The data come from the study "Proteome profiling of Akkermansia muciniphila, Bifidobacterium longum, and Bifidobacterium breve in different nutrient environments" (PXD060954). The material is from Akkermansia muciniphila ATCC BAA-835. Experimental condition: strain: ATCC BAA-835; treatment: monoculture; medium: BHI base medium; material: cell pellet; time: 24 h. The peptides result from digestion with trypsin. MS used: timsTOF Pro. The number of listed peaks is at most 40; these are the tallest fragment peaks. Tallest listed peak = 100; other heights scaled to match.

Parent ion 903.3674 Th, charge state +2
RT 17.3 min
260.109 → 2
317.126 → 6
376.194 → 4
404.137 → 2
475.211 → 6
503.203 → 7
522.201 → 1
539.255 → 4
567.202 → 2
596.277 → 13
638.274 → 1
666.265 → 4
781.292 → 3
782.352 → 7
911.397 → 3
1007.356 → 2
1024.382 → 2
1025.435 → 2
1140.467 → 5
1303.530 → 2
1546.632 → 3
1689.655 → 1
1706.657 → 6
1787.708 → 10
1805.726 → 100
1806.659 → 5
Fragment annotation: 260.11 (b2) | 317.13 (b3) | 376.19 (y3) | 404.14 (internal C[Carbamidomethyl]GW) | 475.21 (a4) | 503.20 (b4) | 539.26 (y4) | 567.20 (internal C[Carbamidomethyl]GWY) | 596.28 (y5) | 638.27 (a5) | 666.27 (b5) | 781.29 (b6) | 782.35 (y6) | 911.40 (y7) | 1007.36 (b8-17) | 1024.38 (b8) | 1025.44 (y8) | 1140.47 (y9) | 1303.53 (y10) | 1546.63 (y12) | 1689.66 (y13-17) | 1706.66 (y13) | 1805.73 (precursor)
Best candidate: VC[Carbamidomethyl]GWYDNEWGYSNR
P(correct): 99%
Elemental formula: C80H104N22O25S; Monoisotopic mass: 1804.7264 Da; Precursor mass error: -3.4 ppm; Share of listed intensity explained: 92%; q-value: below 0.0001; Source protein: Glyceraldehyde-3-phosphate dehydrogenase (Amuc_1417, B2UKW7); Species: Akkermansia muciniphila; Precursor neutral mass: 1804.720 Da; Order not fixed by the main ion series: S12-R14